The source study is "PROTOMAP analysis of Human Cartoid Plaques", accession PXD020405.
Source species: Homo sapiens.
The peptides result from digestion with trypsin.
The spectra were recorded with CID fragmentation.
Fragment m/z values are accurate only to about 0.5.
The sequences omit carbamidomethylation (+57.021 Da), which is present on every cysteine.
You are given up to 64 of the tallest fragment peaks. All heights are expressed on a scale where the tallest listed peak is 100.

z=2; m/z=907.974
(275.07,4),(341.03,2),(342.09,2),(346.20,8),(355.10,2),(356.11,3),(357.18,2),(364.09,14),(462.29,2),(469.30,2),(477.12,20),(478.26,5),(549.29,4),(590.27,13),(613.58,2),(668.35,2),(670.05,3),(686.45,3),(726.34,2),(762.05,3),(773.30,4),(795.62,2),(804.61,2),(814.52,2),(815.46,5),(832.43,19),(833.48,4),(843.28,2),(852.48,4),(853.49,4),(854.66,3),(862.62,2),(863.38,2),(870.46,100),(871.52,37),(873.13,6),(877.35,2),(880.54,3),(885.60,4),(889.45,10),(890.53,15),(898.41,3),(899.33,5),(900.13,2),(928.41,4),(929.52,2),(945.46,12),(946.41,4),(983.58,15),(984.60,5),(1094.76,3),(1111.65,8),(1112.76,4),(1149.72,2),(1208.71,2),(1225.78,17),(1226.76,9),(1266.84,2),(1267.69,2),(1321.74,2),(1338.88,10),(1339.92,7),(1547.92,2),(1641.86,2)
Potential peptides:
#1 (+27.99)-YTAILNQIPSHSSSIR, good, 90%
Modified residues: formylation on the N-terminus
Monoisotopic mass: 1813.9323 Da
Intensity explained: 77%
Bond coverage: 9 of 15
Source protein: Collagen alpha-1(XIV) chain (COL14A1, Q05707)
Location: 1635-1650
Species: Homo sapiens
Precursor neutral mass: 1813.933 Da
Order taken from the database: Y1-T2, N6-Q7, S10-H11, S13-R16
Matched peaks: y4 = 462.29; y5 = 549.29; y7 = 773.30; y8 = 870.46; y9 = 983.58; y11 = 1225.78; y12 = 1338.88; y12(2+) = 670.05; y13(2+) = 726.34; y14(2+) = 762.05; b3 = 364.09; b4 = 477.12; b5 = 590.27; b7 = 832.43; b8 = 945.46; b11 = 1266.84; y6-H2O = 668.35; y8-H2O = 852.48; y11-NH3 = 1208.71; y12-NH3 = 1321.74; b2-H2O = 275.07; b3-H2O = 346.20; b7-H2O = 814.52; b7-NH3 = 815.46; b8-NH3 = 928.41; b4 M+1 = 478.26; b7 M+1 = 833.48; y8 M+1 = 871.52; b8-NH3 M+1 = 929.52; b8 M+1 = 946.41; y9 M+1 = 984.60; y11 M+1 = 1226.76; b11 M+1 = 1267.69; y12 M+1 = 1339.92